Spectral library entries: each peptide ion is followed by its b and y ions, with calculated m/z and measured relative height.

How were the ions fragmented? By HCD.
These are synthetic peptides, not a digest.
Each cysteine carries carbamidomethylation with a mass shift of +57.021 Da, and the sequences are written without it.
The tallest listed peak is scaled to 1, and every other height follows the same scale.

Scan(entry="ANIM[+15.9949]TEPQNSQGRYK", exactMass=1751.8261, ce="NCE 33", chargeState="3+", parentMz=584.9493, ions={1307.634: (0.05, "y11"), 1206.586: (0.04, "y10"), 1077.544: (0.54, "y9"), 980.491: (0.04, "y8"), 901.408: (0.01, "b8"), 852.432: (0.23, "y7"), 841.402: (0.01, "y14^2"), 784.380: (0.17, "y13^2"), 773.350: (0.01, "b7"), 738.389: (0.16, "y6"), 727.838: (0.50, "y12^2"), 676.297: (0.02, "b6"), 654.321: (0.46, "y11^2"), 651.357: (0.12, "y5"), 603.797: (0.11, "y10^2"), 547.254: (0.03, "b5"), 539.275: (1.00, "y9^2"), 523.299: (0.12, "y4"), 490.749: (0.03, "y8^2"), 466.277: (0.01, "y3"), 446.207: (0.05, "b4"), 426.720: (0.03, "y7^2"), 369.698: (0.03, "y6^2"), 310.176: (0.04, "y2"), 299.171: (0.15, "b3"), 186.087: (0.69, "b2"), 147.113: (0.05, "y1")})

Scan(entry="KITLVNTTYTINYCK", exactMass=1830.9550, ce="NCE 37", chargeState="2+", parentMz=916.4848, ions={1376.651: (0.10, "y11"), 1277.583: (0.20, "y10"), 1163.540: (0.10, "y9"), 1135.636: (0.09, "b10"), 1062.492: (0.18, "y8"), 1034.588: (0.04, "b9"), 961.445: (0.20, "y7"), 871.525: (0.04, "b8"), 798.381: (0.28, "y6"), 697.334: (0.25, "y5"), 584.250: (0.67, "y4"), 555.386: (0.19, "b5"), 470.207: (0.46, "y3"), 456.318: (0.15, "b4"), 343.234: (0.11, "b3"), 307.143: (1.00, "y2"), 242.186: (0.13, "b2"), 147.113: (0.16, "y1")})

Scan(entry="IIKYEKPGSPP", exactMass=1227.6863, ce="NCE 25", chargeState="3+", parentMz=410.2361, ions={1016.578: (0.02, "b9"), 874.430: (0.25, "y8"), 872.524: (0.03, "b7"), 711.367: (0.04, "y7"), 647.376: (0.11, "b5"), 582.325: (0.04, "y6"), 558.308: (0.55, "y10^2"), 557.319: (0.12, "b10^2"), 518.334: (0.02, "b4"), 508.792: (0.22, "b9^2"), 501.766: (0.36, "y9^2"), 465.276: (0.02, "b8^2"), 454.230: (0.10, "y5"), 436.766: (0.03, "b7^2"), 355.270: (0.02, "b3"), 300.155: (0.02, "y3"), 227.175: (0.32, "b2"), 213.123: (0.66, "y2"), 116.071: (1.00, "y1")})

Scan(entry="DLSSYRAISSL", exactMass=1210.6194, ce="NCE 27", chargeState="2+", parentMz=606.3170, ions={1080.532: (0.15, "b10"), 993.500: (0.33, "b9"), 983.516: (1.00, "y9"), 906.468: (0.58, "b8"), 896.484: (0.36, "y8"), 809.452: (0.18, "y7"), 793.384: (0.13, "b7"), 722.347: (0.05, "b6"), 646.388: (0.11, "y6"), 497.254: (0.02, "b9^2"), 492.261: (0.04, "y9^2"), 453.738: (0.02, "b8^2"), 397.196: (0.04, "b7^2"), 316.150: (0.15, "b3"), 306.166: (0.33, "y3"), 229.118: (0.62, "b2"), 219.134: (0.55, "y2"), 132.102: (0.27, "y1")})

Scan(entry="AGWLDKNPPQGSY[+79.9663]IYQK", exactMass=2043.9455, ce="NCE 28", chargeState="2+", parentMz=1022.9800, ions={1770.789: (0.03, "b15"), 1617.731: (0.03, "y13"), 1607.725: (0.05, "b14"), 1374.609: (0.12, "y11"), 1260.566: (1.00, "y10"), 1163.513: (0.15, "y9"), 1107.558: (0.05, "b10"), 958.951: (0.03, "y15^2"), 949.927: (0.02, "b16^2"), 938.402: (0.07, "y7"), 885.898: (0.02, "b15^2"), 882.447: (0.05, "b8"), 865.911: (0.02, "y14^2"), 809.369: (0.02, "y13^2"), 785.394: (0.58, "b7"), 751.856: (0.08, "y12^2"), 747.824: (0.02, "b13^2"), 671.351: (0.08, "b6"), 630.787: (0.05, "y10^2"), 551.319: (0.03, "y4"), 543.256: (0.09, "b5"), 438.235: (0.10, "y3"), 428.229: (0.08, "b4"), 315.145: (0.18, "b3"), 275.171: (0.05, "y2"), 147.113: (0.01, "y1")})